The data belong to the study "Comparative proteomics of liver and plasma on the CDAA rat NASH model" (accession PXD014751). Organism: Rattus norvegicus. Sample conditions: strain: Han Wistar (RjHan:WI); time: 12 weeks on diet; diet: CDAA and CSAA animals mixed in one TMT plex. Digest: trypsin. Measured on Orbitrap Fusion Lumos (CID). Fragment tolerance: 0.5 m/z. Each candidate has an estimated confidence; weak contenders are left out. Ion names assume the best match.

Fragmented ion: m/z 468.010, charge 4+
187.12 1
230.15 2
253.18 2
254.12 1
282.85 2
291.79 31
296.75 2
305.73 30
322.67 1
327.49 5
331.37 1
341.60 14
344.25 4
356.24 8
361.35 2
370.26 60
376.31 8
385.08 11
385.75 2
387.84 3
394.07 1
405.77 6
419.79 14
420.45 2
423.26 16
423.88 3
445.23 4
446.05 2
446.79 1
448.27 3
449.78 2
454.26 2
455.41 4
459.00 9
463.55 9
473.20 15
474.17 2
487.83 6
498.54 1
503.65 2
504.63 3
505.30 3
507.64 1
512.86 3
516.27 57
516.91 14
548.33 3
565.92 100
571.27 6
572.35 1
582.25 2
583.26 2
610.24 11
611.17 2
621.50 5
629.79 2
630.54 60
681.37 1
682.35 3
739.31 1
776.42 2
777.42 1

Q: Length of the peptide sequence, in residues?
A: Residue count: 12.

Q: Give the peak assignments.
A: 376.31 -> y1 | 505.30 -> y2 | 253.18 -> y2^2 | 387.84 -> y4^2 | 423.26 -> y5^2 | 487.83 -> y6^2 | 516.27 -> y7^2 | 565.92 -> y8^2 | 630.54 -> y9^2 | 344.25 -> b1 | 473.20 -> b2 | 610.24 -> b3 | 305.73 -> b3^2 | 370.26 -> b4^2 | 419.79 -> b5^2 | 448.27 -> b6^2 | 512.86 -> b7^2 | 548.33 -> b8^2 | 445.23 -> a2 | 463.55 -> p-18^4 | 474.17 -> b2 isotope | 611.17 -> b3 isotope

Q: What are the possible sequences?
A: [TMT6plex]-NEHEVGEAIREK[TMT6plex], 0.99